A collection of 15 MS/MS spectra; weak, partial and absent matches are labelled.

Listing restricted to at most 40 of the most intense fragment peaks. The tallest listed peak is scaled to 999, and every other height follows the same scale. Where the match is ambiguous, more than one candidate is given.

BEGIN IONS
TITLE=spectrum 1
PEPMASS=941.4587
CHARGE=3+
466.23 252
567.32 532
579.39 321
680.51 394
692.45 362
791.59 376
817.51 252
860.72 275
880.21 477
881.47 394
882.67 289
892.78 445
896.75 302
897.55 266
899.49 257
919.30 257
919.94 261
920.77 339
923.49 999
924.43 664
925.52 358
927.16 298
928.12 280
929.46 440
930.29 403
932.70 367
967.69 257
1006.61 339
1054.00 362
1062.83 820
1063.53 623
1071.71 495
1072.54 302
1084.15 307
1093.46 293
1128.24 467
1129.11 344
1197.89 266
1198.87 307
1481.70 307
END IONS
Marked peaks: nothing assigned
Candidate: no reliable match

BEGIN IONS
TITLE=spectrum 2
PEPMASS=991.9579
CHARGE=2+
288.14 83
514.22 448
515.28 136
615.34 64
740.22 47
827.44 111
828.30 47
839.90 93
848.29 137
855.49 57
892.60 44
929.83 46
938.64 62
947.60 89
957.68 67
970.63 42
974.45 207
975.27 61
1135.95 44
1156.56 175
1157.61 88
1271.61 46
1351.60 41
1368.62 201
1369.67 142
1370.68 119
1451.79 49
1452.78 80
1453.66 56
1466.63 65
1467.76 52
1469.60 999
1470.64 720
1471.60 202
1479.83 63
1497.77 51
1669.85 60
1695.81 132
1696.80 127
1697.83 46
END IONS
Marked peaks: nothing assigned
Candidate: no reliable match

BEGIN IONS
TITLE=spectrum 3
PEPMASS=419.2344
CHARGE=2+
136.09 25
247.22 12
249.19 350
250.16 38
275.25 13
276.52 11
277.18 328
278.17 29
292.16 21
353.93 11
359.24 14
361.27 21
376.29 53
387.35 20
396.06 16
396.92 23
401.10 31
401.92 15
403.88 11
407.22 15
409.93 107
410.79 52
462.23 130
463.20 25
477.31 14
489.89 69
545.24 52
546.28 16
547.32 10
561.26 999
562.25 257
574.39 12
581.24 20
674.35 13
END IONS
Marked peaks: nothing assigned
Candidate: unidentified

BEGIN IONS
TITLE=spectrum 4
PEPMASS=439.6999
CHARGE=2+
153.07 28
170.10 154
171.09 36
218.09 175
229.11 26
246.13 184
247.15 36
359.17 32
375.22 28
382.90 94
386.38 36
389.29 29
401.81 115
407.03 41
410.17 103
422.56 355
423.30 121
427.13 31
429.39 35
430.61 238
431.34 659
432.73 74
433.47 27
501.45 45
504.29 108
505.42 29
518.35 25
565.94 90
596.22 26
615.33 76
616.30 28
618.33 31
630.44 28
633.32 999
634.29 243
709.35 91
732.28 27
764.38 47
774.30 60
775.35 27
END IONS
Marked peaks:
- 218.09: a2
- 229.11: b2-NH3
- 246.13: b2
- 375.22: b3
- 382.90: y6++
- 389.29: y3
- 430.61: precursor-H2O++
- 504.29: y4
- 505.42: y4 M+1
- 615.33: y5-H2O
- 633.32: y5
- 634.29: y5 M+1
- 732.28: b6
- 764.38: y6
Candidate: NMEDLEK
Reliability: high

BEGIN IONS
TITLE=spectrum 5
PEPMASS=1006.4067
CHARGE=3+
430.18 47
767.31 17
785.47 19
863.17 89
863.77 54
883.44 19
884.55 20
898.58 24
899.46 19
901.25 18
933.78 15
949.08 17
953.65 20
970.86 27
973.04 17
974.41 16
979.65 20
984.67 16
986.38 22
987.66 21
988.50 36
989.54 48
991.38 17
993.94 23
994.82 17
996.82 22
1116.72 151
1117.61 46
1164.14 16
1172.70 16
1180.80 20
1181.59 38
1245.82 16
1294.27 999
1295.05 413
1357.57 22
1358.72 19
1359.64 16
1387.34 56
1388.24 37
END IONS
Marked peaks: nothing assigned
Candidate: unknown

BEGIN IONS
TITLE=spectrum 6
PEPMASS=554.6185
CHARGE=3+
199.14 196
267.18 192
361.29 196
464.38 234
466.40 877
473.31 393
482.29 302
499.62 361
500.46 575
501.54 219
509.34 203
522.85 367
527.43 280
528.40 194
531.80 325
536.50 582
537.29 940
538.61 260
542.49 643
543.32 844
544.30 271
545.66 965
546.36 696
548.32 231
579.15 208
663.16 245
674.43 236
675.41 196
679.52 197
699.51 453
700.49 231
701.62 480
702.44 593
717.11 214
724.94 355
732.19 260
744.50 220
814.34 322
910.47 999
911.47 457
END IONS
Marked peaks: nothing assigned
Candidate: no peptide assigned

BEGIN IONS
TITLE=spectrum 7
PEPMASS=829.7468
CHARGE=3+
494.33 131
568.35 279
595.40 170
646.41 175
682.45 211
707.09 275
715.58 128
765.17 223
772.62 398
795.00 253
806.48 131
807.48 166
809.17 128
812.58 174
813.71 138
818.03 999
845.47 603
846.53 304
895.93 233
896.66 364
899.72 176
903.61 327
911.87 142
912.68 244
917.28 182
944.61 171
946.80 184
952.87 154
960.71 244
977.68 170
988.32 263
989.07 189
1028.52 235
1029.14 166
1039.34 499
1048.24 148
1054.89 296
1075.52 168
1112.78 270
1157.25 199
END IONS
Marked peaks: nothing assigned
Candidate: unassigned

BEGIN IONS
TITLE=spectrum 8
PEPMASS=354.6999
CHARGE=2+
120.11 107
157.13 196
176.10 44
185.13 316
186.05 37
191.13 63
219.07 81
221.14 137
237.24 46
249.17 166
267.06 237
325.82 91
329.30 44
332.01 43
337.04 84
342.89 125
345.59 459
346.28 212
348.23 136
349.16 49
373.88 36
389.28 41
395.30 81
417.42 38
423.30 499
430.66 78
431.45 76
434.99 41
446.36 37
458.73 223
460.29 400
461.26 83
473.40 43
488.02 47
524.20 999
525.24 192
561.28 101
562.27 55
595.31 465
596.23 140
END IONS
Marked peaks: nothing assigned
Candidate: none found

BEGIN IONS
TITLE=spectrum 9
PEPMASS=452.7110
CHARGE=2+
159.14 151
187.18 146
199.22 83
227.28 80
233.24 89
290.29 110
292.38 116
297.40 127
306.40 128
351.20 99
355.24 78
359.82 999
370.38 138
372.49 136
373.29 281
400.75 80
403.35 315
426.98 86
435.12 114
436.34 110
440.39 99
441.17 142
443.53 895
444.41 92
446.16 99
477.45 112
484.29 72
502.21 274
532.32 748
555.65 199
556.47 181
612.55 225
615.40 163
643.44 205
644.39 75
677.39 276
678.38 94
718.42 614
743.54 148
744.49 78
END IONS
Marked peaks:
- 187.18: b2
- 290.29: y2
- 355.24: b3-H2O
- 359.82: y5++
- 373.29: b3
- 403.35: y3
- 443.53: precursor-H2O++
- 484.29: b4-H2O
- 502.21: b4
- 532.32: y4
- 615.40: b5
- 718.42: y5
Candidate: DAWEIDR
Reliability: moderate

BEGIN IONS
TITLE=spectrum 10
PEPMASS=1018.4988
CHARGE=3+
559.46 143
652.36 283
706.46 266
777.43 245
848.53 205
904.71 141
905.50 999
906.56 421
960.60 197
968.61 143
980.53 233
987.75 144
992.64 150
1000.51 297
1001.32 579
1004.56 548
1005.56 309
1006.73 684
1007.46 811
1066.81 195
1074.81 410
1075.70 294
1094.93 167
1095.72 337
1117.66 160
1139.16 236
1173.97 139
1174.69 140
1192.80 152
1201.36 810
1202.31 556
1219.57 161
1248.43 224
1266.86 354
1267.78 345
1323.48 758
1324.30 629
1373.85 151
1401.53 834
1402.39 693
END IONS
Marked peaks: nothing assigned
Candidate: none found

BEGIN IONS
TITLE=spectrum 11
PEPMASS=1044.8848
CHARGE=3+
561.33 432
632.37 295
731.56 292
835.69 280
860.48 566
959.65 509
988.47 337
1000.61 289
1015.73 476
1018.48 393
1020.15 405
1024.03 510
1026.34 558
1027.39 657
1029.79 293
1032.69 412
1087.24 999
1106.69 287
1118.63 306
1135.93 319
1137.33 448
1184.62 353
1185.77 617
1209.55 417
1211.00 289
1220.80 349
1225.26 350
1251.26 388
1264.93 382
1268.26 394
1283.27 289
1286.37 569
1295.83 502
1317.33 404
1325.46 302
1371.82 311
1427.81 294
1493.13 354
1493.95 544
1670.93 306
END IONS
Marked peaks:
- 561.33: y5
- 632.37: y6
- 731.56: y7
- 835.69: b16++
- 860.48: y8
- 959.65: y9
- 1087.24: b20++
- 1106.69: y10
- 1220.80: y11
- 1286.37: b24++
- 1317.33: y24++
- 1427.81: b27-H2O++
- 1493.13: b28++
- 1670.93: b16
Candidate: SVSPQPTSLSEEESLVLQNFVEVASTLIK selected as M+1
Reliability: high

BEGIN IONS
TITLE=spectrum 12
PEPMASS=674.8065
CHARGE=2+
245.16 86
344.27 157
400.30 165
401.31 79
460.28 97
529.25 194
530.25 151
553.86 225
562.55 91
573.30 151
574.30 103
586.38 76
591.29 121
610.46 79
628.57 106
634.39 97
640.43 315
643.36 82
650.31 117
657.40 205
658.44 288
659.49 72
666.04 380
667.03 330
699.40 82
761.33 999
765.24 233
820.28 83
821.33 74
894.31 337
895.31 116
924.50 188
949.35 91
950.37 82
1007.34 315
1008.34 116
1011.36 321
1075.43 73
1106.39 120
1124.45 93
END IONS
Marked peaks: nothing assigned
Candidate: no confident match

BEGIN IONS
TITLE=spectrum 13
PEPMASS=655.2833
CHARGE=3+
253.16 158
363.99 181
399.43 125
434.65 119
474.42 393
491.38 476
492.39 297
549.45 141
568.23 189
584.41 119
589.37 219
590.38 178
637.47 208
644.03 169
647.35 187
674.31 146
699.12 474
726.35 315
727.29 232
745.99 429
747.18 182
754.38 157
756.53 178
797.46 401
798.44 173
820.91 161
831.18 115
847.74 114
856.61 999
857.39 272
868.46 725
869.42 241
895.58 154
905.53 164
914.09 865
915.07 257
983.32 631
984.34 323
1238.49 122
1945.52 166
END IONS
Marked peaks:
- 399.43: b7++
- 491.38: y8++
- 549.45: y4
- 584.41: y10++
- 647.35: y5-NH3
- 699.12: y12++ or b13-H2O++
- 756.53: y13++
- 797.46: b7
- 798.44: b7 M+1
- 820.91: y14-H2O++
- 831.18: b15++
- 895.58: b16++
- 983.32: b9
- 984.34: b9 M+1
Candidate: M(+15.99)ASFNTEDASETDM(+15.99)VKR
Reliability: moderate

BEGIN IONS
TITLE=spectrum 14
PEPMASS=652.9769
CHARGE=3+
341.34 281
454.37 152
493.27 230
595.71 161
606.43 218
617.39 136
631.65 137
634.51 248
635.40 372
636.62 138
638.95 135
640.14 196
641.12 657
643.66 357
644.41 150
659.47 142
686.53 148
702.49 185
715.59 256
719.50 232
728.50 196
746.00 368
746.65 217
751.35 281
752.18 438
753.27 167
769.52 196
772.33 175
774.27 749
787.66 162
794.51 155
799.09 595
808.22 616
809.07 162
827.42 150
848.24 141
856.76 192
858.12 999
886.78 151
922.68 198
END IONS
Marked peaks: nothing assigned
Candidate: none found

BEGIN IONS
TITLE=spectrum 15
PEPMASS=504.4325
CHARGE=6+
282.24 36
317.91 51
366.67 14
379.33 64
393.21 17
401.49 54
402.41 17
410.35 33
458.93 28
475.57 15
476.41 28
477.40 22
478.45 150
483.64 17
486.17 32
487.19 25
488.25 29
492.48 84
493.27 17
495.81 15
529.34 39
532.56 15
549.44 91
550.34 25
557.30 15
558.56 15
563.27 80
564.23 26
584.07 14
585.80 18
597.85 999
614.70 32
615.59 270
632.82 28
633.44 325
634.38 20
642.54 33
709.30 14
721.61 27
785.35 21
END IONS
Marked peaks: nothing assigned
Candidate: unidentified

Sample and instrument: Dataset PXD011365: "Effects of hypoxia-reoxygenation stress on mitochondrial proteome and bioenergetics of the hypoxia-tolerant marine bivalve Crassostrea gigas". The sample was taken from Magallana gigas. Proteolysis: trypsin. Fragment tolerance: 0.5 m/z.